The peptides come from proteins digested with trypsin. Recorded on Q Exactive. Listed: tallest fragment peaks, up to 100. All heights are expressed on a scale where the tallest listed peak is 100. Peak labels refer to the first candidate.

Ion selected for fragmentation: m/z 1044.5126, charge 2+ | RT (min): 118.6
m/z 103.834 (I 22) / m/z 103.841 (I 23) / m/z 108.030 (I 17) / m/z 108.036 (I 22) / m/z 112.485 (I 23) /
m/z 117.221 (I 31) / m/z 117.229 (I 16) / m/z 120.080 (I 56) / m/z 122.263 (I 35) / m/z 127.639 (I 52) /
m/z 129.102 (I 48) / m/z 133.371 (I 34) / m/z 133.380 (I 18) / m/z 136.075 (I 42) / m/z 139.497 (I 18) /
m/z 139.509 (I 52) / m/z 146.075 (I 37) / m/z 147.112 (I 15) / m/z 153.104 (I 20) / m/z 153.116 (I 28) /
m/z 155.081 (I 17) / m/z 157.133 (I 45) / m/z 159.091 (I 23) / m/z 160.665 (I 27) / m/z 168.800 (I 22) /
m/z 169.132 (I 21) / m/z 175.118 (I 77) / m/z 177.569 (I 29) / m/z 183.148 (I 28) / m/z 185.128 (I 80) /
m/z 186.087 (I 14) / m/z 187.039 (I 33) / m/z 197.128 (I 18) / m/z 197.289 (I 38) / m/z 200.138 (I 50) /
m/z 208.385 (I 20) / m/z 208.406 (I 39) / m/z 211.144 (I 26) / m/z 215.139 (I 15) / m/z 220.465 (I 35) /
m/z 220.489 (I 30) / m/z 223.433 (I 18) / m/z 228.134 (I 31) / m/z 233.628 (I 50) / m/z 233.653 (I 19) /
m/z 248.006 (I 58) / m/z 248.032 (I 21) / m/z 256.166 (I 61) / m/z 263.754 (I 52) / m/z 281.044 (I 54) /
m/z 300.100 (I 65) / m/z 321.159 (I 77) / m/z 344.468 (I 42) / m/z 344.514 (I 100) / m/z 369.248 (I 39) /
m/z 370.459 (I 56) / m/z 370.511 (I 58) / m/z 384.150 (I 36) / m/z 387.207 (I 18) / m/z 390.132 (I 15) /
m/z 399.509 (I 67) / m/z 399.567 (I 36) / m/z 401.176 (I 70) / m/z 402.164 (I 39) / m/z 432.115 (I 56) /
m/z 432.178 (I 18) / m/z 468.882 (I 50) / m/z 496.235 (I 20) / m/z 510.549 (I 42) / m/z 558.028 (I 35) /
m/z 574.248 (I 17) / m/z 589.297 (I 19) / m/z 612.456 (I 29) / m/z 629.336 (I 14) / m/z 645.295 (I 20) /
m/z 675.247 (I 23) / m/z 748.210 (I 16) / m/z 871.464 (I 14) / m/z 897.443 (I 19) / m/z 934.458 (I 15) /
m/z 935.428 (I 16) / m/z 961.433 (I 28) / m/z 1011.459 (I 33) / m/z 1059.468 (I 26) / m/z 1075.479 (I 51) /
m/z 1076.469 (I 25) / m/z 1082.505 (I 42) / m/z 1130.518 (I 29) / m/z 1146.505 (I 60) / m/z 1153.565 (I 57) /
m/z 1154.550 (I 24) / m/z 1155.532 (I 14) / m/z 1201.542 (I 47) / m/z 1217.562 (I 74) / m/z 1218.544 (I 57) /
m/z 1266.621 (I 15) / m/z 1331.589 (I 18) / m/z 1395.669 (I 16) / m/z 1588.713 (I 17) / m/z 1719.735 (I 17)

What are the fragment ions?
ion	m/z
immonium F	120.080
immonium Y	136.075
a2+	157.133
y1+	175.118
b2+	185.128
b3+	256.166
b4+	369.248
b6+	629.336
b8+	871.464
y7-CH4SO+	897.443
y7+	961.433
y8+	1075.479
y9+	1146.505
y10-CH4SO+	1153.565
y10+	1217.562
y13+	1588.713

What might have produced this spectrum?
AIALMEEIAANFSYEM(+15.99)IR - 0.99

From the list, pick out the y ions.
y1, y7, y8, y9, y10 and y13.